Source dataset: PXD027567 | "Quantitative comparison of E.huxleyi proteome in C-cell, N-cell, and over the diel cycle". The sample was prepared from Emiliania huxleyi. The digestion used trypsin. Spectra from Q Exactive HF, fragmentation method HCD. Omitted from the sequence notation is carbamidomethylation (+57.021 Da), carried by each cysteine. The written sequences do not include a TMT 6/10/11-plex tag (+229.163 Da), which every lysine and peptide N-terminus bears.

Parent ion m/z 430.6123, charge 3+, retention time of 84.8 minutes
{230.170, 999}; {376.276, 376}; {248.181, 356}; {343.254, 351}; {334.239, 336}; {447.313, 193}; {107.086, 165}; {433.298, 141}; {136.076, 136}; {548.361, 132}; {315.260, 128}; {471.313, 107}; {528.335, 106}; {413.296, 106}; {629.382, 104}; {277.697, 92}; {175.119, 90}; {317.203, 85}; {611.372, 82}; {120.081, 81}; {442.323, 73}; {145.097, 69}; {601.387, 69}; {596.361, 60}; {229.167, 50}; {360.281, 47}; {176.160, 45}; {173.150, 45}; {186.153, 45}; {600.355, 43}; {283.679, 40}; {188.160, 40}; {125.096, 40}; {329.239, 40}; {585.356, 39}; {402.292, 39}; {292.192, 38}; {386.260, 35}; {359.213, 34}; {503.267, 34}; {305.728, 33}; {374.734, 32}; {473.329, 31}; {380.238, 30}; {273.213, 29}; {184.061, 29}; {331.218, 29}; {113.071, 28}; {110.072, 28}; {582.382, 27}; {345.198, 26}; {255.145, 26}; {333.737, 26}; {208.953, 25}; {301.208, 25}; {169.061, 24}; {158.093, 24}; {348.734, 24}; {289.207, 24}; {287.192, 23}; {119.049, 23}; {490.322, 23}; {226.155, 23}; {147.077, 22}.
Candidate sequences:
#1 LQGTLTAK [50%]
#2 LQGTITAK [50%]
The I/L forms fit the peaks equally well.
Annotation, taking the likeliest candidate:
mz,ion
230.170,whole tag
315.260,a1
343.254,b1
376.276,y1
447.313,y2
471.313,b2
528.335,b3
548.361,y3
601.387,a4
611.372,b4-H2O
629.382,b4